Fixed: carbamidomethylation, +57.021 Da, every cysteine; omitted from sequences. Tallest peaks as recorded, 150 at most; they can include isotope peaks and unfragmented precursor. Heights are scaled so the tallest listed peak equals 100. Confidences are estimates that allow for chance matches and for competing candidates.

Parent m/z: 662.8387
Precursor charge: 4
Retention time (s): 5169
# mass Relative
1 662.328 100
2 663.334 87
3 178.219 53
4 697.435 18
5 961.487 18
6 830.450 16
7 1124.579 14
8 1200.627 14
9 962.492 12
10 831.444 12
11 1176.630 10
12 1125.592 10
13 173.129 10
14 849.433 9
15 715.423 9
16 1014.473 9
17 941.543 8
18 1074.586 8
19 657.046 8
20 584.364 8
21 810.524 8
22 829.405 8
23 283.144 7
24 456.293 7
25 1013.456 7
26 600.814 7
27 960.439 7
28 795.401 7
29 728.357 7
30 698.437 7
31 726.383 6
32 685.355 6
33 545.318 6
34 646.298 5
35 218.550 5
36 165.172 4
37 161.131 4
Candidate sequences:
1. REDIVDTMVFK[+114.0429]PSDVMLVHFR (prob. 90%)
Modifications: a diglycine remnant of ubiquitin on K11
Elemental formula: C117H186N32O34S2
Theoretical neutral mass: 2647.3251 Da
Matched intensity: 10%
From protein: Ataxin-2-like protein (ATXN2L, Q8WWM7)
Location: 176-196
Taxon: Homo sapiens
Precursor neutral mass: 2647.326 Da
Order taken from the database: R1-D3, I4-D6, V9-K11, P12-R21
Explained peaks:
y10(2+)	600.81
b6	728.36
b7	829.41
b8	960.44
y18(2+)	1124.58
y10	1200.63

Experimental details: The sample was sourced from Homo sapiens. Peptides were generated by digestion with trypsin. Mass spectrometer Orbitrap Fusion Lumos, fragmentation HCD.